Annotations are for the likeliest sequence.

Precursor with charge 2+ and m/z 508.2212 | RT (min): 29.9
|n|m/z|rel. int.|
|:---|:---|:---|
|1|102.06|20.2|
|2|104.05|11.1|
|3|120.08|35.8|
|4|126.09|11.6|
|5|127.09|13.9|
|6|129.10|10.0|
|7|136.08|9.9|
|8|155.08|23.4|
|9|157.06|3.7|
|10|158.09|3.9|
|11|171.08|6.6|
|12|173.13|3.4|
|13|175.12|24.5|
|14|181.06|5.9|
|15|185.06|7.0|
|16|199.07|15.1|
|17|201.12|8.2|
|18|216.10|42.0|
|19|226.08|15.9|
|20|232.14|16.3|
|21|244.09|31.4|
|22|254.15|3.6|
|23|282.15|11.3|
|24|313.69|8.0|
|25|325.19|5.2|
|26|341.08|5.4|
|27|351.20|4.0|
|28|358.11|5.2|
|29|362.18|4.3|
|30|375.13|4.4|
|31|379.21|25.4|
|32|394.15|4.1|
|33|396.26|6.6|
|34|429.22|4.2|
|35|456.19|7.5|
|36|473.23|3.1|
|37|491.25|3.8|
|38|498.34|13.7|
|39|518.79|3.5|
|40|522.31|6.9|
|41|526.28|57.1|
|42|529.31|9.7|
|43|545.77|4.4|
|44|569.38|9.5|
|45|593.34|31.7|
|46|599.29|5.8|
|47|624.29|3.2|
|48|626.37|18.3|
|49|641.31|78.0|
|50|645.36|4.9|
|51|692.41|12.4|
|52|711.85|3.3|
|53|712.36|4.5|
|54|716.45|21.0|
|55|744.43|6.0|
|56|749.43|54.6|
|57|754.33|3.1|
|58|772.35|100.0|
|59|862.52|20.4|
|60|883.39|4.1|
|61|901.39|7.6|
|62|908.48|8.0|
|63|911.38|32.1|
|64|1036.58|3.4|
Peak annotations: 175.12: y1; 232.14: y2; 379.21: y3; 526.28: y4; 641.31: y5; 772.35: y6; 901.39: y7; 244.09: b2; 375.13: b3; 158.09: y1-NH3; 362.18: y3-NH3; 754.33: y6-H2O; 883.39: y7-H2O; 226.08: b2-H2O; 358.11: b3-NH3; 216.10: a2; 394.15: int. MDF; 102.06: imm E; 104.05: imm M; 120.08: imm F
Putative peptide: NEMDFFGR
Chance of being right: 99%
Modified residues: none
Chemical formula: C44H62N12O14S
Calculated mass: 1014.4229 Da
Share of listed intensity explained: 52%
Cleavages seen: 7 of 7
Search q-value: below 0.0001
Species: Nitratidesulfovibrio vulgaris
Measured neutral mass: 1014.428 Da
Residues the ladder does not order: none
Another precursor seems to contribute: GPLGVAAYLR [z=2] - 155.08: b2; 325.19: b4; 522.31: y4; 593.34: y5; 692.41: y6; 749.43: y7; 862.52: y8

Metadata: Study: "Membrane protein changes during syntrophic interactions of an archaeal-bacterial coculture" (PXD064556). The study's record names Nitratidesulfovibrio vulgaris str. Hildenborough and Methanococcus maripaludis S2. Sample conditions: material: whole cells; medium: CCMA medium, anaerobic, 37 °C; time: stationary phase. Proteins were subjected to digestion with trypsin. Fragment spectra were generated by HCD and measured on Orbitrap Exploris 480.